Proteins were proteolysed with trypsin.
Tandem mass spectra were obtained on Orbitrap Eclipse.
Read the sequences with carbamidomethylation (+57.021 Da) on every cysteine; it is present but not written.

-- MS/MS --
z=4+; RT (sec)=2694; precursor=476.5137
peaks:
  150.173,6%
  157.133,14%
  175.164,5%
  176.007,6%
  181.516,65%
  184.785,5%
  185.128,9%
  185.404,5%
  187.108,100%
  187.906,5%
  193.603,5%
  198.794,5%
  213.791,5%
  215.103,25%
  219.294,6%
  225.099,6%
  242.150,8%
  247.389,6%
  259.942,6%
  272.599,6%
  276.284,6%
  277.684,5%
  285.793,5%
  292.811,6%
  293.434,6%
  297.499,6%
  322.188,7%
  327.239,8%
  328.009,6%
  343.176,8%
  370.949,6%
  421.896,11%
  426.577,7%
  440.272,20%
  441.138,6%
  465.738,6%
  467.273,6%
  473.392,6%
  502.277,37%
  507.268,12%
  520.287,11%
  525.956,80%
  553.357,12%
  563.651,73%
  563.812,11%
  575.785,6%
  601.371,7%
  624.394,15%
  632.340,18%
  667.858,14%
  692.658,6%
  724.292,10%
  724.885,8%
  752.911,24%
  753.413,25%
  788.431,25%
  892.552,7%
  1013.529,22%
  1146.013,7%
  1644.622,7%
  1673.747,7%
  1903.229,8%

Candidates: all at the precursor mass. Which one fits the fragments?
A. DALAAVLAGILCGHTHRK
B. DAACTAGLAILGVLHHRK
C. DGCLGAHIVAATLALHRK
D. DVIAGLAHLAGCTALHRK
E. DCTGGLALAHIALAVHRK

Select D (DVIAGLAHLAGCTALHRK).

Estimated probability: 99%
Peak labels: 157.133 (IA-CO internal); 185.128 (IA internal); 187.108 (a2); 215.103 (b2); 242.150 (IAG internal); 322.188 (LAH internal); 421.896 (y11(3+)); 440.272 (y3); 502.277 (y14(3+)); 507.268 (y9(2+)); 525.956 (y15(3+)); 553.357 (y4); 563.651 (y16(3+)); 563.812 (y10(2+)); 624.394 (y5); 632.340 (y11(2+)); 667.858 (y12(2+)); 752.911 (y14(2+)); 753.413 (y14(2+)+i); 788.431 (y15(2+)); 1013.529 (y9)